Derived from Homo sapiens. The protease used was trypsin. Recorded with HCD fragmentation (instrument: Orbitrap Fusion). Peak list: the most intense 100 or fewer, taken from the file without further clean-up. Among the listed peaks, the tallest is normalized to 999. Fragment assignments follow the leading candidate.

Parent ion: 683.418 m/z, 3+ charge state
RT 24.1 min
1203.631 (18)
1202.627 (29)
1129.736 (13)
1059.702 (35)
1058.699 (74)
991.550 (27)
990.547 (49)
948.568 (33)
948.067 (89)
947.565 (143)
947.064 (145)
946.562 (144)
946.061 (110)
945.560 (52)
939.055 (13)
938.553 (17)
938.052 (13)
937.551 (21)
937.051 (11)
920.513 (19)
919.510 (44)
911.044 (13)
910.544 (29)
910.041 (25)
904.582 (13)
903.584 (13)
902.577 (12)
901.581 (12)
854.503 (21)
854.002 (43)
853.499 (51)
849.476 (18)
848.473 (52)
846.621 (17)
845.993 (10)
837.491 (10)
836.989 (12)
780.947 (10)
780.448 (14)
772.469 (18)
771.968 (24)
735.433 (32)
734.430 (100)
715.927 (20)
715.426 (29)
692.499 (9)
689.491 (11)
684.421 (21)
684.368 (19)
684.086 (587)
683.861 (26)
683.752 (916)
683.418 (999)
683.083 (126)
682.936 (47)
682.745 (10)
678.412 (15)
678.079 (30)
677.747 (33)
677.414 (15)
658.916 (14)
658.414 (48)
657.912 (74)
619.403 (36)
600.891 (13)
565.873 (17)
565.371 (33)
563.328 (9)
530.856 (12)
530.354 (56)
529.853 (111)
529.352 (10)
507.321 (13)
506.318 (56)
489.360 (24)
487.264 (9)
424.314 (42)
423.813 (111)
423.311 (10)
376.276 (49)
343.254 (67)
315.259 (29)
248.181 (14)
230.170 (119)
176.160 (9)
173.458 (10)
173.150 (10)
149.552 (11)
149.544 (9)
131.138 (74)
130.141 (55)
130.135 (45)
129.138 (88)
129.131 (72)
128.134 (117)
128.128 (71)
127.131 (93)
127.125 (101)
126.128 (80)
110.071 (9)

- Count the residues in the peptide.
  Its length is 12 residues.

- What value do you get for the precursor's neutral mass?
  Computed: 2047.232 Da. Method: (m/z − 1.00728) × 3.

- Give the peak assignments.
  376.276 -> y1; 489.360 -> y2; 846.621 -> y3; 423.813 -> y3++; 1058.699 -> y5; 529.853 -> y5++; 1129.736 -> y6; 565.371 -> y6++; 600.891 -> y7++; 657.912 -> y8++; 715.426 -> y9++; 771.968 -> y10++; 853.499 -> y11++; 343.254 -> b1; 506.318 -> b2; 619.403 -> b3; 734.430 -> b4; 848.473 -> b5; 919.510 -> b6; 990.547 -> b7; 1202.627 -> b9; 780.448 -> b10++; 836.989 -> b11++; 315.259 -> a1; 677.414 -> parent-H2O+++; 677.747 -> parent-NH3+++; 683.418 -> parent+++; 230.170 -> intact tag; 126.128 -> reporter ion; 127.125 -> reporter ion; 127.131 -> reporter ion; 128.128 -> reporter ion; 128.134 -> reporter ion; 129.131 -> reporter ion; 129.138 -> reporter ion; 130.135 -> reporter ion; 130.141 -> reporter ion; 131.138 -> reporter ion; 424.314 -> y3++ 13C; 507.321 -> b2 13C; 530.354 -> y5++ 13C; 530.856 -> y5++ 13C2; 565.873 -> y6++ 13C; 658.414 -> y8++ 13C; 658.916 -> y8++ 13C2; 678.079 -> parent-NH3+++ 13C; 678.412 -> parent-NH3+++ 13C2; 683.752 -> parent+++ 13C; 684.086 -> parent+++ 13C2; 684.421 -> parent+++ 13C3; 715.927 -> y9++ 13C; 735.433 -> b4 13C; 772.469 -> y10++ 13C; 780.947 -> b10++ 13C; 837.491 -> b11++ 13C; 849.476 -> b5 13C; 854.002 -> y11++ 13C; 854.503 -> y11++ 13C2; 920.513 -> b6 13C; 991.550 -> b7 13C; 1059.702 -> y5 13C; 1203.631 -> b9 13C

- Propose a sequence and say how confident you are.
  [TMT6plex]-LYIDNAAPDK[TMT6plex]LK[TMT6plex] 0.99

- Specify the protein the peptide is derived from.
  Dynein axonemal heavy chain 8 (DNAH8, Q96JB1), residues 4 to 15.